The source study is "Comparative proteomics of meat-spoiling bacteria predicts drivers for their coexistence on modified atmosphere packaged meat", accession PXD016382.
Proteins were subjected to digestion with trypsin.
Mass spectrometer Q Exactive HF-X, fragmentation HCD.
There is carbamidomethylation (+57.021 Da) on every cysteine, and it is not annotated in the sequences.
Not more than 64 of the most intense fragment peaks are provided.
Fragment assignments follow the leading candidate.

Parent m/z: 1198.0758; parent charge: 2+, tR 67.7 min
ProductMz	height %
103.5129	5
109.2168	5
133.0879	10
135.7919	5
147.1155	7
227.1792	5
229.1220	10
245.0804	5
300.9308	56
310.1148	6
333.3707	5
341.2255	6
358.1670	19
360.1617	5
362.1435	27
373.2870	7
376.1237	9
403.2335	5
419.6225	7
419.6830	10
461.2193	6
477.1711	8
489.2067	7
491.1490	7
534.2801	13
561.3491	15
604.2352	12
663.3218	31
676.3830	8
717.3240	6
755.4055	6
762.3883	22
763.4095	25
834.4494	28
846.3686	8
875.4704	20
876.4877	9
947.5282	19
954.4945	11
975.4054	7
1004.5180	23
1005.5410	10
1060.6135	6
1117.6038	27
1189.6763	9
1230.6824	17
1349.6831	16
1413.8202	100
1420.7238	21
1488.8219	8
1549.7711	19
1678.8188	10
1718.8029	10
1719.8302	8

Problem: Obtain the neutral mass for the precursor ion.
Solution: From (m/z − 1.00728) × 2 we get 2394.137 Da.

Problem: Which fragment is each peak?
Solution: 147.1155 is y1+, 229.1220 is b2+, 358.1670 is b3+, 360.1617 is int(MDL), 373.2870 is y3+, 376.1237 is int(DEM), 489.2067 is b4+, 491.1490 is int(DEMD), 561.3491 is y5+, 604.2352 is b5+, 676.3830 is y6+, 717.3240 is b6+, 763.4095 is y7+, 834.4494 is y8+, 846.3686 is b7+, 947.5282 is y9+, 975.4054 is b8+, 1060.6135 is y10+, 1189.6763 is y11+, 1349.6831 is y12+, 1420.7238 is y13+, 1549.7711 is y14+, 1678.8188 is y15+

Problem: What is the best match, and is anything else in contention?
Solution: LDEMDLEEACELLASDGMLIK (0.99)

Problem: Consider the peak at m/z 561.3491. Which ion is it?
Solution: m/z: 561.3491 | Ion: y5+ | Description: the last 5 residues (GMLIK), charge 1+

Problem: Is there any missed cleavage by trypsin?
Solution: Count: 0.

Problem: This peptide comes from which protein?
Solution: Arsenate reductase family protein (MX635_10100, A0AAW8REY2, Carnobacterium divergens), residues 73 to 93 (other genes whose proteins hold it: 1).